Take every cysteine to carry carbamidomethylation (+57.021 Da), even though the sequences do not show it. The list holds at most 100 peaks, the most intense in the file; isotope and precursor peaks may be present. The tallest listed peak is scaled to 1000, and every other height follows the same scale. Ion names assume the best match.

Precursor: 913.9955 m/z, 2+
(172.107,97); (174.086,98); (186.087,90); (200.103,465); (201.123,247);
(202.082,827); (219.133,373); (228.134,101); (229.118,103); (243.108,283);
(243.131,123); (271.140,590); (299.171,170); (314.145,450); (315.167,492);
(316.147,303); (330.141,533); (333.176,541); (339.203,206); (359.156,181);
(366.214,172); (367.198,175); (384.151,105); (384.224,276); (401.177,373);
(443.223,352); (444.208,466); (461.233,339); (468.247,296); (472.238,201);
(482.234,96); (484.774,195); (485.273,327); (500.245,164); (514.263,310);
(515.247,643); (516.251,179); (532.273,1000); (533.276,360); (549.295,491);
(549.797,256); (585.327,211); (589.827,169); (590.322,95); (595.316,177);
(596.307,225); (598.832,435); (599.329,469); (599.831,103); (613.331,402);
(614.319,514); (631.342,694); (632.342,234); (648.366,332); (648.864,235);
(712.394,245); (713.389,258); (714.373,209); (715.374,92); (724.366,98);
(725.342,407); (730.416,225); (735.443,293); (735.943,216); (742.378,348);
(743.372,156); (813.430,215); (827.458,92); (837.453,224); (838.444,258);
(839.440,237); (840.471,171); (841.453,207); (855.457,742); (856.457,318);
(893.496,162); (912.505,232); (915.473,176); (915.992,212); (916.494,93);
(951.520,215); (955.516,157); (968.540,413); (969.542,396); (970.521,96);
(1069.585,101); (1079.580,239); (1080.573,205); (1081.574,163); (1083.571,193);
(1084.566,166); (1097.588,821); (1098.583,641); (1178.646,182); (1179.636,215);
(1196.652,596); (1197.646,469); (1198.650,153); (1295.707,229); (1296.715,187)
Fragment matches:
219.133  y_2
333.176  y_3
461.233  y_5
532.273  y_6
631.342  y_7
730.416  y_8
200.103  b_2
271.140  b_3
384.224  b_4
485.273  b_5
613.331  b_6
742.378  b_7
855.457  b_8
968.540  b_9
1097.588  b_10
1196.652  b_11
201.123  y_2-H2O
315.167  y_3-H2O
316.147  y_3-NH3
443.223  y_5-H2O
444.208  y_5-NH3
514.263  y_6-H2O
515.247  y_6-NH3
614.319  y_7-NH3
712.394  y_8-H2O
713.389  y_8-NH3
955.516  y_10-NH3
366.214  b_4-H2O
367.198  b_4-NH3
468.247  b_5-NH3
595.316  b_6-H2O
596.307  b_6-NH3
724.366  b_7-H2O
725.342  b_7-NH3
837.453  b_8-H2O
951.520  b_9-NH3
1079.580  b_10-H2O
1178.646  b_11-H2O
1179.636  b_11-NH3
172.107  a_2
827.458  a_8
1069.585  a_10
174.086  NS-CO internal
186.087  AN internal
202.082  NS internal
228.134  VAG internal
229.118  EV internal
243.108  GAN internal
299.171  VAGA internal
314.145  AGAN internal
330.141  GANS internal
359.156  TQE internal
472.238  ITQE internal
516.251  y_6-NH3 isotope
533.276  y_6 isotope
632.342  y_7 isotope
856.457  b_8 isotope
969.542  b_9 isotope
1098.583  b_10 isotope
1197.646  b_11 isotope
1198.650  b_11 2nd isotope
Best match: QAAITQELLEVVAGANSL
Chance of being right: 99%
Modifications: none | Molecular formula: C79H135N21O28 | Cleavages seen: 14 of 17 | Source protein: ATP synthase gamma chain (atpG, P17253) | Taxon: Synechocystis sp. | Observed mass: 1825.976 Da

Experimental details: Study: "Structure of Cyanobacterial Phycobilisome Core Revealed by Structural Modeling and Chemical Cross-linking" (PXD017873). Sample from Synechocystis sp. PCC 6803 substr. GT-S. The digestion used trypsin. MS/MS acquired on Q Exactive HF.